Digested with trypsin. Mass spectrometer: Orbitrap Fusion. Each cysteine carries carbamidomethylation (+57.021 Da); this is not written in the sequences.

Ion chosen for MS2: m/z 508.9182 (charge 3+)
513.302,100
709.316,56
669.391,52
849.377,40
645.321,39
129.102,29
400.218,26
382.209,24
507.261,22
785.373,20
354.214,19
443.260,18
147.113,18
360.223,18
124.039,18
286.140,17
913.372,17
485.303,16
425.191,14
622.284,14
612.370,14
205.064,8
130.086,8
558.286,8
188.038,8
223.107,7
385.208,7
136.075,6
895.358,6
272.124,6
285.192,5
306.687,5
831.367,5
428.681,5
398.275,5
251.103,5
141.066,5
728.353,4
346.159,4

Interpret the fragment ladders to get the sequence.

At charge 3+, a precursor m/z of 508.9182 gives a neutral mass of 1523.733 Da.

The y series goes from the C-terminus, and its starting value is water plus a proton (19.018):
y1 147.113: +128.095 = K
y 360.223: +213.110 = a gap consistent with G + R, or N + V
y 507.261: +147.038 = M(+15.99)
y 622.284: +115.023 = D
y 709.316: +87.032 = S
y 913.372: +204.056 = a gap consistent with G + M(+15.99)
Last y -> MH+ (whole peptide): 611.37 = a gap (residues unknown)

b ions: N-terminus first, starting mass one proton (1.007):
b 285.192: +284.185 = a gap consistent with K + R
b 400.218: +115.026 = D
b 513.302: +113.084 = L/I
b 612.370: +99.068 = V
b 669.391: +57.021 = G

Joining the ladders at b 669.391 and y 709.316: 147.04 = M(+15.99)

What the steps support is <gap 284.185>DLVGM[Oxidation]SDM[Oxidation]<gap 213.110>K; they leave the rest open. L = Leu or Ile.

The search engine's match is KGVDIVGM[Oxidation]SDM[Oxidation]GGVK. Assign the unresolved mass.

284.185: KGV, 284.185 by calculation
213.110: GGV, 213.111 by calculation
The peptide's calculated mass is 1523.732 Da.

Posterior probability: 0.99
Matched peaks:
147.113  y(1)+
360.223  y(4)+
507.261  y(5)+
622.284  y(6)+
709.316  y(7)+
428.681  y(8)++
913.372  y(9)+
285.192  b(3)+
400.218  b(4)+
513.302  b(5)+
612.370  b(6)+
306.687  b(6)++
669.391  b(7)+
129.102  y(1)-H2O+
130.086  y(1)-NH3+
443.260  y(5)-CH4SO+
558.286  y(6)-CH4SO+
645.321  y(7)-CH4SO+
346.159  y(7)-H2O++
849.377  y(9)-CH4SO+
895.358  y(9)-H2O+
382.209  b(4)-H2O+
485.303  a(5)+
205.064  internal-GM[Oxidation]
272.124  internal-GVD
385.208  internal-GVDI